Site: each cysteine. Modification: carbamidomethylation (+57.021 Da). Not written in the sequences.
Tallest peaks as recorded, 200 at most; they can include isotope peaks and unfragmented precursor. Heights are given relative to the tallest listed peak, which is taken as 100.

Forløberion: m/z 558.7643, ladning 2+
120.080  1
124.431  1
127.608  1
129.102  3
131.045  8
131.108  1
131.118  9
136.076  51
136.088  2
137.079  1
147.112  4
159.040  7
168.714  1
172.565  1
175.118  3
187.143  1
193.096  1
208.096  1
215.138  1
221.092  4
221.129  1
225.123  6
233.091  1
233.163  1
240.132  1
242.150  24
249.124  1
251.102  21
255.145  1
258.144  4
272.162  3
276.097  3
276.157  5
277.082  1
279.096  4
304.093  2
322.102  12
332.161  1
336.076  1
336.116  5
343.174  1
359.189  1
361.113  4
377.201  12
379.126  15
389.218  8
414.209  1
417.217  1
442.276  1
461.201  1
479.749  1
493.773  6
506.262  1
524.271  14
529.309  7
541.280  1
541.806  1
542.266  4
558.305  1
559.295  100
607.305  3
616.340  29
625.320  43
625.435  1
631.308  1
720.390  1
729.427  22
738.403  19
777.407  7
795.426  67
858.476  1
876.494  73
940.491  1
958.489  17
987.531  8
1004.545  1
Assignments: 120.080 imm. F, 129.102 y1-H2O, 131.045 a1, 136.076 imm. Y, 137.079 imm. Y M+1, 147.112 y1, 159.040 b1, 187.143 internal LT-CO, 193.096 internal YG-CO, 215.138 internal LT, 221.092 internal YG, 221.129 internal TF-CO, 249.124 internal TF, 258.144 y2-H2O, 272.162 internal GLT, 276.157 y2, 304.093 b2-H2O, 322.102 b2, 359.189 y3-H2O, 361.113 b3-H2O, 377.201 y3, 379.126 b3, 479.749 y8^2+, 506.262 y4-H2O, 524.271 y4, 607.305 y5-H2O, 625.320 y5, 720.390 y6-H2O, 738.403 y6, 777.407 y7-H2O, 795.426 y7, 958.489 y8
Top hit: [Carbamyl]-DYGLTFTEK
Certainty: 0.85
Modified residues: carbamylation on the N-terminus; Monoisotopic mass: 1115.5135 Da; Error: +0.5 ppm; Matched intensity: 47%; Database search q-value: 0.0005; Residues the ladder does not order: none

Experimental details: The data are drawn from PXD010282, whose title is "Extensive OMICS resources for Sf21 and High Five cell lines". The study's record names Spodoptera frugiperda and Trichoplusia ni. The sample: strain: High Five; material: cells; extract: tryptic peptides, high pH reversed-phase prefractionated; method: MaxQuant Andromeda peak list, HCD FTMS. Proteins were digested with trypsin. Multiply charged fragments may be listed at their singly charged m/z, since the data were charge-deconvoluted.